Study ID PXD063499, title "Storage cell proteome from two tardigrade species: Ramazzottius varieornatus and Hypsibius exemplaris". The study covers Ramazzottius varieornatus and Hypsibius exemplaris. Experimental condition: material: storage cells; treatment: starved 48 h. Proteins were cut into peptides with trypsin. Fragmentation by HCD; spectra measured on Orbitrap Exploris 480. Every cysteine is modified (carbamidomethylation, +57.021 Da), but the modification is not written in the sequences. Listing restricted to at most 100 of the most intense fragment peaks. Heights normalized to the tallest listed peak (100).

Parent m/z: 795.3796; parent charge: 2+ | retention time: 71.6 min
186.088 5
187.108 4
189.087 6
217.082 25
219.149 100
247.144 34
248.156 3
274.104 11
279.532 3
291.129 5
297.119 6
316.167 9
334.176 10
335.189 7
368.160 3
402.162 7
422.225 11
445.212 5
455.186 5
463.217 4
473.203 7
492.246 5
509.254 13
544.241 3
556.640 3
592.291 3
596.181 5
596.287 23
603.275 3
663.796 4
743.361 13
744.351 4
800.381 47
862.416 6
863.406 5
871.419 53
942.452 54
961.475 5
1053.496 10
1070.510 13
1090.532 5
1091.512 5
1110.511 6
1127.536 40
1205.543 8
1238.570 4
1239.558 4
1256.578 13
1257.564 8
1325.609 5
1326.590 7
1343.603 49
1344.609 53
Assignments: 186.09 int. GQ, 187.11 int. VS, 189.09 int. ST, 217.08 int. SE, 219.15 a2+, 247.14 b2+, 248.16 y2+, 274.10 int. SEG, 316.17 b3-H2O+, 334.18 b3+, 335.19 y3+, 402.16 int. SEGQ, 422.23 y4+, 445.21 b4-H2O+, 463.22 b4+, 509.25 y5+, 596.29 y6+, 663.80 y14-NH3++, 743.36 y7+, 800.38 y8+, 871.42 y9+, 942.45 y10+, 1053.50 y11-NH3+, 1070.51 y11+, 1110.51 y12-NH3+, 1127.54 y12+, 1238.57 y13-H2O+, 1239.56 y13-NH3+, 1256.58 y13+, 1325.61 y14-H2O+, 1326.59 y14-NH3+, 1343.60 y14+, 1344.61 y14+ M+1
Top hit: FVSEGQAAGFSSSSTK (prob. 99%)
Precursor mass error: +4.9 ppm
Intensity explained: 87%
Bond coverage: 13 of 15
Species: Ramazzottius varieornatus
Residues whose order the peaks leave open: F1-V2, T15-K16